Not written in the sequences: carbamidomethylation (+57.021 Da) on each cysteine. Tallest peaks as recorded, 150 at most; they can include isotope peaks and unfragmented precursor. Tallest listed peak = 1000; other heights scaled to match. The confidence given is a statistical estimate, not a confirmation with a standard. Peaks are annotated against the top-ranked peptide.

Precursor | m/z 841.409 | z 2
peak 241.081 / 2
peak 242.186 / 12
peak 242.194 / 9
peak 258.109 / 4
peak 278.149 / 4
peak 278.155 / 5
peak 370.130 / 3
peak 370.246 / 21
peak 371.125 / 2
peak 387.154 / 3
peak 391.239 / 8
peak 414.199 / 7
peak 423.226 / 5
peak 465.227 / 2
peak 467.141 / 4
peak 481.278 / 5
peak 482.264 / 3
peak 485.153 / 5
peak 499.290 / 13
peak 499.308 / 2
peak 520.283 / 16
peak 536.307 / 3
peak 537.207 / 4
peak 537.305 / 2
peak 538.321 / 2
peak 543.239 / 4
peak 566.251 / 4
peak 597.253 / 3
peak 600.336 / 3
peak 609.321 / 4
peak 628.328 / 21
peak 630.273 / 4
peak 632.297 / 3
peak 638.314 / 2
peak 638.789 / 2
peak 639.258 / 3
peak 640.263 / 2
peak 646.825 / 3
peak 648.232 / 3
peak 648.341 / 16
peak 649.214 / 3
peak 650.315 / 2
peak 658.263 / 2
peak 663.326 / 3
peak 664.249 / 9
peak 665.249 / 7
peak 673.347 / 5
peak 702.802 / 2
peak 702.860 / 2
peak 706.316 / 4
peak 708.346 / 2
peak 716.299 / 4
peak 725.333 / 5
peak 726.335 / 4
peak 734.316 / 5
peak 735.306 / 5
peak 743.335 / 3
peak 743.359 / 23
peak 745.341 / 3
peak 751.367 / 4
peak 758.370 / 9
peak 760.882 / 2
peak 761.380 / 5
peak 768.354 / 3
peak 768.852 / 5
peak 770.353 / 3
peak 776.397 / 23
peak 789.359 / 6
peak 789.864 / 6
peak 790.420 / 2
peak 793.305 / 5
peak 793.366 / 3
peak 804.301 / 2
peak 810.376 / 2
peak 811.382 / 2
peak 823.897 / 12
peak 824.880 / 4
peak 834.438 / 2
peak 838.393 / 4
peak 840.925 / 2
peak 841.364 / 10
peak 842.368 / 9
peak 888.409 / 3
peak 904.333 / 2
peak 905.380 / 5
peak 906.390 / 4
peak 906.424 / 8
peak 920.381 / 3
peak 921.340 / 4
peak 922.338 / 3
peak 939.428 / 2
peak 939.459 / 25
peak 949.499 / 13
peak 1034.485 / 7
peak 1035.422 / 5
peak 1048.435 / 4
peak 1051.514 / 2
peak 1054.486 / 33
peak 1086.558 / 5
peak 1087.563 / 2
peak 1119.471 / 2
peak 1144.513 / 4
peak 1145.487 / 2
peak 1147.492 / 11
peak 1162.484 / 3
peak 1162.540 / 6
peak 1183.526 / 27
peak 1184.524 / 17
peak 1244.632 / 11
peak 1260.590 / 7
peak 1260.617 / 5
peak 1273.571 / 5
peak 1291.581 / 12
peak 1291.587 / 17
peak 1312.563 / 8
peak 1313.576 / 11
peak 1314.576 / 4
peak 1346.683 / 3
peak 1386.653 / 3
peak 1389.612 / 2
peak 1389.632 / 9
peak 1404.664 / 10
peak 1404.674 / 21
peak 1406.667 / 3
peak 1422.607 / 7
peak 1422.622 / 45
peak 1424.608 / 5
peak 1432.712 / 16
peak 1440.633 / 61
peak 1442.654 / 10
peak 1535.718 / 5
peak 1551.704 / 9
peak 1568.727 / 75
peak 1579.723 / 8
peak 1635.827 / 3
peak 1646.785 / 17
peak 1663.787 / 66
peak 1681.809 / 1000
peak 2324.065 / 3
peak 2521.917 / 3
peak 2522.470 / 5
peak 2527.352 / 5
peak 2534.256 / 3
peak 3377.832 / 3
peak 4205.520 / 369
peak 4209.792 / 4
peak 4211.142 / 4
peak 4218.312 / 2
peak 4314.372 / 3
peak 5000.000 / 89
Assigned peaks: 242.186 = b2, 278.155 = y2, 370.246 = b3, 387.154 = internal-QEE, 391.239 = y3, 481.278 = b4-H2O, 482.264 = b4-NH3, 499.290 = b4, 520.283 = y4, 600.336 = a5, 628.328 = b5, 648.341 = y5, 743.359 = b6, 768.354 = b12^2, 768.852 = b12^2 13C, 776.397 = y6, 888.409 = b7-H2O, 906.424 = b7, 939.459 = y7, 1034.485 = b8, 1054.486 = y8, 1162.540 = b9, 1183.526 = y9, 1184.524 = y9 13C, 1273.571 = b10-H2O, 1291.581 = b10, 1312.563 = y10, 1313.576 = y10 13C, 1314.576 = y10 13C2, 1386.653 = b11-H2O, 1404.664 = b11, 1422.622 = y11-H2O, 1440.633 = y11, 1535.718 = b12, 1551.704 = y12-NH3, 1568.727 = y12, 1681.809 = precursor
ID: LKQEEDYQQELMK
Reliability: confident
Alternatives: n/a
Theoretical neutral mass: 1680.8029 Da
Intensity explained: 60%
Bond coverage: 12 of 12
Precursor neutral mass: 1680.803 Da
Residues the ladder does not order: none

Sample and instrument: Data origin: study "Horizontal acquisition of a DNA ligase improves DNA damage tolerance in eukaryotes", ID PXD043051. Source species: Adineta vaga. Sample details: material: whole animal soluble protein extract. Protease used: trypsin. Mass spectrometer used: timsTOF Pro.